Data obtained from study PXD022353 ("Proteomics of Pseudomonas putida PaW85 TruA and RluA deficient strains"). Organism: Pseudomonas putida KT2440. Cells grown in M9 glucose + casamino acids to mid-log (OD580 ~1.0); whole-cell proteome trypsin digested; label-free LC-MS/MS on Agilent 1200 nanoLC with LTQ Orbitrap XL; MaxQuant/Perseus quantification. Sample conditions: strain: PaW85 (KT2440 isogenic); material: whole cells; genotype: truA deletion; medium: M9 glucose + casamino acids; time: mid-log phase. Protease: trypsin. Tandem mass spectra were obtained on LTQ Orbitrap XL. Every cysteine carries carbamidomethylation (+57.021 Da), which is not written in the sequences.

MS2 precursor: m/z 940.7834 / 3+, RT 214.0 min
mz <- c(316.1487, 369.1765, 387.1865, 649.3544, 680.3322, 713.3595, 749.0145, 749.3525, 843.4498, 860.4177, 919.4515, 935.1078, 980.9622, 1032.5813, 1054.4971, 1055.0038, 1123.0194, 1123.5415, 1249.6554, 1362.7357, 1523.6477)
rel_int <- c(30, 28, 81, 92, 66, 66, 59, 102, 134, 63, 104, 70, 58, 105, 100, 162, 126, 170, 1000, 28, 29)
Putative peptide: VSEFIHFACTSEDINNLSHALM(+15.99)LR
ID confidence: fairly high, 90%
Lower-ranked matches: -
Chemical formula: C122H190N34O39S2; Theoretical neutral mass: 2819.3371 Da; Bond coverage: 6 of 23; Protein match: Adenylosuccinate lyase (purB, Q88FR7); Location: 113-136; Neutral mass: 2819.328 Da; Residues whose order the peaks leave open: V1-E3, F4-I5, A8-D13, I14-L17, S18-R24
Assigned peaks:
- b3, 316.1487
- y11++, 649.3544
- b6, 713.3595
- y7, 843.4498
- prec-CH4SO+++, 919.4515
- prec-NH3+++, 935.1078
- y17++, 980.9622
- y18++, 1054.4971
- y18++ iso1, 1055.0038
- y19++, 1123.0194
- b13, 1523.6477